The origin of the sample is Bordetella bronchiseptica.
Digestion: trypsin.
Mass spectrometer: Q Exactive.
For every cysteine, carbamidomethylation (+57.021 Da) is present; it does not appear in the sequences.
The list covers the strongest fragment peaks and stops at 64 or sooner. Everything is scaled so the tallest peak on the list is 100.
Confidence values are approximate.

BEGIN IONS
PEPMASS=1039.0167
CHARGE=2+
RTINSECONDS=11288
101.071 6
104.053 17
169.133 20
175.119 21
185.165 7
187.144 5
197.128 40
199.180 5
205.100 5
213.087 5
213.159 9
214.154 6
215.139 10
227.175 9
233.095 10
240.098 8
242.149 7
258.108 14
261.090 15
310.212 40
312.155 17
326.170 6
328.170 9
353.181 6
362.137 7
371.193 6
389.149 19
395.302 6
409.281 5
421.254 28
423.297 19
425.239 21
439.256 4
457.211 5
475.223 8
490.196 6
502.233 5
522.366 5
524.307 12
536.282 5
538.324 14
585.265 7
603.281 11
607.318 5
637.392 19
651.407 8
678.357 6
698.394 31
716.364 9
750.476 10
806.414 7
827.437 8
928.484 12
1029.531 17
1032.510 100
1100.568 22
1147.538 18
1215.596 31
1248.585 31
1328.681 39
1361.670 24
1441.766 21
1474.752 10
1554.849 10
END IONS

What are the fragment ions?
y1 +R at 175.119 | y3 +FV at 421.254 | y4 +D at 536.282 | y5 +A at 607.318 | y6 +A at 678.357 | y7 +Q at 806.414 | y9 +PE at 1032.510 | y10 +D at 1147.538 | y11 +T at 1248.585 | y12 +L at 1361.670 | y13 +L at 1474.752 | b2 +LT at 215.139 | b4 +ME at 475.223 | b5 +Q at 603.281 | b6 +L at 716.364 | b2-H2O at 197.128 | b3-H2O at 328.170 | b4-H2O at 457.211 | b5-H2O at 585.265 | a2 at 187.144 | int. LL-CO at 199.180 | int. TM-CO at 205.100 | int. DP at 213.087 | int. QL-CO at 214.154 | int. LL at 227.175 | int. TM at 233.095 | int. EQ-H2O at 240.098 | int. QL at 242.149 | int. EQ at 258.108 | int. ME at 261.090 | int. EQL-H2O at 353.181 | int. TME at 362.137 | int. EQL at 371.193 | int. MEQ at 389.149 | int. TMEQ at 490.196 | int. MEQL at 502.233 | imm. Q at 101.071 | imm. M at 104.053

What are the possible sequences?
LTMEQLLTDPEQAADFVR 0.99
Probably mixed in: VLDPVLIIDATTEPAAAAAAR [z=2] - b2 at 213.159 | b4 at 425.239 | b5 at 524.307 | b6 at 637.392 | y8 at 698.394 | b7 at 750.476 | y9 at 827.437 | y10 at 928.484 | y11 at 1029.531 | y12 at 1100.568 | y13 at 1215.596 | y14 at 1328.681 | y15 at 1441.766 | y16 at 1554.849